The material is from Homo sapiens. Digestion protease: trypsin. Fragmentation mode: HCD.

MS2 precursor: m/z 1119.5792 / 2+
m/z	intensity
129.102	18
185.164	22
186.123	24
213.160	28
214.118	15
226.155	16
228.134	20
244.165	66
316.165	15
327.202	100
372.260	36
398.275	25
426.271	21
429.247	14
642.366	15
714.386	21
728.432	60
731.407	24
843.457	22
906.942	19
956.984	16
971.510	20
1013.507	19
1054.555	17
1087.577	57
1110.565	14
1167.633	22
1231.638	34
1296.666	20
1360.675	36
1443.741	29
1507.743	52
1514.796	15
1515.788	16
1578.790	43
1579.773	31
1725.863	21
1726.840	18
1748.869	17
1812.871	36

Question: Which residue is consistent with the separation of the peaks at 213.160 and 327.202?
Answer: The peaks are 114.042 apart, matching asparagine (N) with residue mass 114.043.

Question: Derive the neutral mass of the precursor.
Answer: 2237.144 Da = 2 × (m/z − 1.00728).

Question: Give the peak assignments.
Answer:
  327.202 b3
  244.165 y2
  728.432 y7
  1087.577 precursor-CH4SO^2+
  1507.743 y13
  1578.790 y14
  1360.675 y12
  372.260 y3
  1812.871 y16
  1231.638 y11
  1443.741 y13-CH4SO
  213.160 b2
  398.275 a4
  186.123 internal NV-CO
  731.407 b7
  843.457 y8
  1167.633 y11-CH4SO
  185.164 a2
  426.271 b4
  1725.863 y15
  714.386 b7-NH3
  228.134 internal LN
  971.510 y9
  906.942 y16^2+
  1013.507 y18^2+
  129.102 y1-H2O
  1054.555 y10-CH4SO
  226.155 y2-H2O
  214.118 internal NV
  642.366 b6-H2O
  1110.565 precursor-H2O^2+

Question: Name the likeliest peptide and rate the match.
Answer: VLNVSFAFELM[+15.9949]QDGGLEKPK (almost certain)

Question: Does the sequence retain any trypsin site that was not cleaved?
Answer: None.

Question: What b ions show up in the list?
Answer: b2, b3, b4 and b7.